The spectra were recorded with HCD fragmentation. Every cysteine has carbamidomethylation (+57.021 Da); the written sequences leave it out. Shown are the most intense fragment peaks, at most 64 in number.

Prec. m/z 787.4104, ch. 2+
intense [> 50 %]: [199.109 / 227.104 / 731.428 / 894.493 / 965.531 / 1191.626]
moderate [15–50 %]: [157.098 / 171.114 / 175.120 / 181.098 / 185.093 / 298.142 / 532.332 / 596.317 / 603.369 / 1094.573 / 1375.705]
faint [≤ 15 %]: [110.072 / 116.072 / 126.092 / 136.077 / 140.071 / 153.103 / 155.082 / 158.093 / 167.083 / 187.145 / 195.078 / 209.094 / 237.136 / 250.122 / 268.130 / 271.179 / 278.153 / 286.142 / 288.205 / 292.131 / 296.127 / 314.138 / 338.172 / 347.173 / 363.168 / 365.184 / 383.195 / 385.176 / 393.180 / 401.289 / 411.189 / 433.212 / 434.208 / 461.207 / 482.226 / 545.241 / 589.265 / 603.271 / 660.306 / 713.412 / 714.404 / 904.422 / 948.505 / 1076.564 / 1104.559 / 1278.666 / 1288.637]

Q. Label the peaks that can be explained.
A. 175.120 is y1; 288.205 is y2; 401.289 is y3; 532.332 is y4; 603.369 is y5; 731.428 is y6; 894.493 is y7; 965.531 is y8; 1094.573 is y9; 1191.626 is y10; 596.317 is y10++; 1278.666 is y11; 1375.705 is y12; 199.109 is b2; 383.195 is b4; 158.093 is y1-NH3; 271.179 is y2-NH3; 714.404 is y6-NH3; 948.505 is y8-NH3; 1076.564 is y9-H2O; 181.098 is b2-H2O; 278.153 is b3-H2O; 365.184 is b4-H2O; 171.114 is a2; 157.098 is int PS-CO; 167.083 is int PS-H2O; 185.093 is int PS; 209.094 is int PE-H2O; 227.104 is int PE; 268.130 is int TPS-H2O; 286.142 is int TPS; 292.131 is int YQ; 296.127 is int SPE-H2O; 298.142 is int PEA; 314.138 is int SPE; 363.168 is int AYQ; 385.176 is int SPEA; 411.189 is int PSPE; 434.208 is int AYQA; 461.207 is int PEAY; 482.226 is int PSPEA; 589.265 is int PEAYQ; 660.306 is int PEAYQA; 136.077 is imm Y

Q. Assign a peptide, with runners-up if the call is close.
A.
  PTPSPEAYQAMLLR (99%)

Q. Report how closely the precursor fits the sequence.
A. Calculated m/z: 787.4058; error: +5.9 ppm.

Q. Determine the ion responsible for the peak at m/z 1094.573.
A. The signal at m/z 1094.573 is annotated y9: the last 9 residues (EAYQAMLLR), charge 1+.